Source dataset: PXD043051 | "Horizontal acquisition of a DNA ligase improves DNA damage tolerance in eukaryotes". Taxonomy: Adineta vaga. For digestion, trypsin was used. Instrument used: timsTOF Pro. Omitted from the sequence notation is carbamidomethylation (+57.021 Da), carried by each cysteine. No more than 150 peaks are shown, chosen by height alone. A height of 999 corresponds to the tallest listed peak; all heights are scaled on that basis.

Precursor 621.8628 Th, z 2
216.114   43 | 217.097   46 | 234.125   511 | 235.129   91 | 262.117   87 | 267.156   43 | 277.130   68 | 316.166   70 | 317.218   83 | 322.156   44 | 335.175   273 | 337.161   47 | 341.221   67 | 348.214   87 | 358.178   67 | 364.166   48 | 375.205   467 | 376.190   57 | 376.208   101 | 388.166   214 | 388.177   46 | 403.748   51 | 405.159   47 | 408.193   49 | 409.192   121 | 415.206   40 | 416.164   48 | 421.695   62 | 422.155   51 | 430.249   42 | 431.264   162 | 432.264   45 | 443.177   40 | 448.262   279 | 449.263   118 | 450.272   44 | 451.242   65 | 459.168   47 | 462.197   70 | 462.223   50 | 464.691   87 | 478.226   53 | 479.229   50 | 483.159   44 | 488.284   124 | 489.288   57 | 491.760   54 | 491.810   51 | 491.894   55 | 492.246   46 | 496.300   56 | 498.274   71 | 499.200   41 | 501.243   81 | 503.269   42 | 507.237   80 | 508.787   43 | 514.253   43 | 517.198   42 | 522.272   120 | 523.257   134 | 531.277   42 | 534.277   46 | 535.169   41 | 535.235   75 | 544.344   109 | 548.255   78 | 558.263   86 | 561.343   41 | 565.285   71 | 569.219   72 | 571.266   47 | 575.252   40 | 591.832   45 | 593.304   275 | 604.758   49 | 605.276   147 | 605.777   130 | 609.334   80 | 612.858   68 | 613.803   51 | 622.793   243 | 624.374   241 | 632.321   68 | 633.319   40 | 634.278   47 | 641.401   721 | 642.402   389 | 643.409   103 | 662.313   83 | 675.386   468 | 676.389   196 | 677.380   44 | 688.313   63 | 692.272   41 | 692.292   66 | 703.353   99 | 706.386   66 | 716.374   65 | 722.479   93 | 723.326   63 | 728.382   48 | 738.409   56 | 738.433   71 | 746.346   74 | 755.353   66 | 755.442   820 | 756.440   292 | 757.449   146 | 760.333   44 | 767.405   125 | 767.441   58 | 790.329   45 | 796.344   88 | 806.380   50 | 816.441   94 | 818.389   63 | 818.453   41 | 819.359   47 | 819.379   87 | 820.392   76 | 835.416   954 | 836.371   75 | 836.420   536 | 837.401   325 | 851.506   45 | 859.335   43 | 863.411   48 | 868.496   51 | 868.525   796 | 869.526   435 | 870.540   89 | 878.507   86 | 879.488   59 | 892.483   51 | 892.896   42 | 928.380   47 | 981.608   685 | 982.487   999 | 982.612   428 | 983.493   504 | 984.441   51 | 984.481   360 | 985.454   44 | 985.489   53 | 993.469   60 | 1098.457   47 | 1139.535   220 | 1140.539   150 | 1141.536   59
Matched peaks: 317.218 y3, 431.264 y4, 544.344 y5, 641.401 y6, 755.442 y7, 868.525 y8, 981.608 y9, 262.117 b2, 375.205 b3, 488.284 b4, 624.374 y6-NH3, 738.409 y7-NH3, 851.506 y8-NH3, 358.178 b3-NH3, 234.125 a2, 612.858 prec-H2O²⁺, 341.221 internal LLN, 235.129 a2 isotope, 376.208 b3 isotope, 432.264 y4 isotope, 489.288 b4 isotope, 642.402 y6 isotope, 643.409 y6 2nd isotope, 756.440 y7 isotope, 757.449 y7 2nd isotope, 869.526 y8 isotope, 982.612 y9 isotope
Proposed peptides:
* NFLLNPLNGLK, very high, 99%
Modified residues: none
Calculated monoisotopic mass: 1241.7132 Da
Explained intensity: 36%
Bonds covered: 7 of 10
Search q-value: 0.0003
Measured neutral mass: 1241.711 Da
Stretches of unproven order: N1-F2, G9-K11
Likely interfering peptide: NFFCNILGMK (2+, m/z 622.30): 335.175 y3, 448.262 y4, 561.343 y5, 569.219 b4, 675.386 y6, 796.344 b6, 835.416 y7, 982.487 y8